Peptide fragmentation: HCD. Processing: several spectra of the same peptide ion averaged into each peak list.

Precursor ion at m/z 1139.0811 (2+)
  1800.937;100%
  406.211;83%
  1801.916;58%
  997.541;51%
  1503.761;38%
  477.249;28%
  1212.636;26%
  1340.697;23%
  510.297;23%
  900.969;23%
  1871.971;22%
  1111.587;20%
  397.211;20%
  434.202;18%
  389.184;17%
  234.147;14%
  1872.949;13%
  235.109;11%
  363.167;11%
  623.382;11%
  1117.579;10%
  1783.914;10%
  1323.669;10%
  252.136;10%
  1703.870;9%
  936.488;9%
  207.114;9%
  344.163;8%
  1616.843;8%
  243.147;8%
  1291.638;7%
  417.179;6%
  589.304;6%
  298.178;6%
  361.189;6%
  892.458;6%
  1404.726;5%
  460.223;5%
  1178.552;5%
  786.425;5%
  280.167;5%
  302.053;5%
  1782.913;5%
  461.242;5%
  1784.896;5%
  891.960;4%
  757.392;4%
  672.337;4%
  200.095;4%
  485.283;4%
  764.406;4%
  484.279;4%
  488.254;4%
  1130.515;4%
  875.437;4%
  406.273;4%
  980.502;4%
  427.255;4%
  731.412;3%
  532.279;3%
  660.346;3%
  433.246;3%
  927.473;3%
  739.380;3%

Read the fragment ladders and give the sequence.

Converting the precursor at m/z 1139.0811 (2+) to neutral mass gives 2276.148 Da.

Series: y; read from: C-terminus; start: water plus a proton (19.018):
y2 234.147: +215.129 = possibly K + S
y3 397.211: +163.064 = Y
y4 510.297: +113.086 = L/I
y5 623.382: +113.085 = L/I
y ion 997.541: +374.159 = an unassigned stretch
y ion 1111.587: +114.046 = N
y ion 1212.636: +101.049 = T
y ion 1340.697: +128.061 = Q
y ion 1503.761: +163.064 = Y
y ion 1616.843: +113.082 = L/I
y ion 1703.870: +87.027 = S
y ion 1800.937: +97.067 = P
y ion 1871.971: +71.034 = A
End of the y ladder to MH+: 405.18 = an unassigned stretch

b series, N-terminal end first, starting from the mass of a proton (1.007):
b2 235.109: +234.102 = possibly A + Y, or F + S, or H + P
b3 406.211: +171.102 = K(+43.01)
b4 477.249: +71.038 = A

The steps fix [234.102 Da]K(carb)APSLYQTN[374.159 Da]LLY[215.129 Da], where a mass stands for residues that they leave open. I and L are not distinguished.

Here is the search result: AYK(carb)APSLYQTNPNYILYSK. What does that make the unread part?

234.102: AY, 234.100 by calculation
374.159: PNY, 374.159 by calculation
215.129: SK, 215.127 by calculation
Its calculated mass is 2276.148 Da, and the precursor gives 2276.148.

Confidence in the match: 0.99
Annotated peaks: {"207.114": "a2", "234.147": "y2", "235.109": "b2", "243.147": "internal K(carb)A", "280.167": "internal PSL-H2O", "298.178": "internal PSL", "344.163": "internal QTN", "389.184": "b3-NH3", "397.211": "y3", "406.211": "b3", "460.223": "b4-NH3", "461.242": "internal PSLY", "477.249": "b4", "488.254": "internal PNYI", "510.297": "y4", "589.304": "internal PSLYQ", "623.382": "y5", "757.392": "b7-NH3", "764.406": "internal PNYILY", "875.437": "b15-H2O(2+)", "891.960": "y15-H2O(2+)", "892.458": "y15-NH3(2+)", "900.969": "y15(2+)", "936.488": "y16(2+)", "997.541": "y8", "1111.587": "y9", "1212.636": "y10", "1323.669": "y11-NH3", "1340.697": "y11", "1503.761": "y12", "1616.843": "y13", "1703.870": "y14", "1782.913": "y15-H2O", "1783.914": "y15-NH3", "1784.896": "y15-NH3 isotope", "1800.937": "y15", "1801.916": "y15 isotope", "1871.971": "y16", "1872.949": "y16 isotope"}